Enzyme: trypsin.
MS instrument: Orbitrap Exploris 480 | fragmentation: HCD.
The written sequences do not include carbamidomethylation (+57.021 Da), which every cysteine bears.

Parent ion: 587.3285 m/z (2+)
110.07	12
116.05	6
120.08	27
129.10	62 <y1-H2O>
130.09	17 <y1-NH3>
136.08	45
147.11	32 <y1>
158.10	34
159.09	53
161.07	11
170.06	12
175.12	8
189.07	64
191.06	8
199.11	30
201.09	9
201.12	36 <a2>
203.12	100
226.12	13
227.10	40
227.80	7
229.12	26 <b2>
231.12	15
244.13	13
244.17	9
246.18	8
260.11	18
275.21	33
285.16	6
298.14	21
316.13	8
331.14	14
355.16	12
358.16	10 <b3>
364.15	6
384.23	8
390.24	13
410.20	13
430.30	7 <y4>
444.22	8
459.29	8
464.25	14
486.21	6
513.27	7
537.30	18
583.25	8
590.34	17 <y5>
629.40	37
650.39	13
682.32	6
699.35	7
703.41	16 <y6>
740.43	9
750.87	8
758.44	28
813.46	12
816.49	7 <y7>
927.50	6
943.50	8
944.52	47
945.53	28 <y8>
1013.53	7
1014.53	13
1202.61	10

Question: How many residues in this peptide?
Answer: It has 10 residues.

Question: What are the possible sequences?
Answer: VEEIICGLIK 99%

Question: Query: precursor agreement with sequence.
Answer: Expected m/z 587.3310; deviation -4.3 ppm.

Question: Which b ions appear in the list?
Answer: b2 and b3.

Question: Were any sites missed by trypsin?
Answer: No site was missed.

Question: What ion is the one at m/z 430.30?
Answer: For m/z 430.30, the assignment is y4: the last 4 residues (GLIK), charge 1+.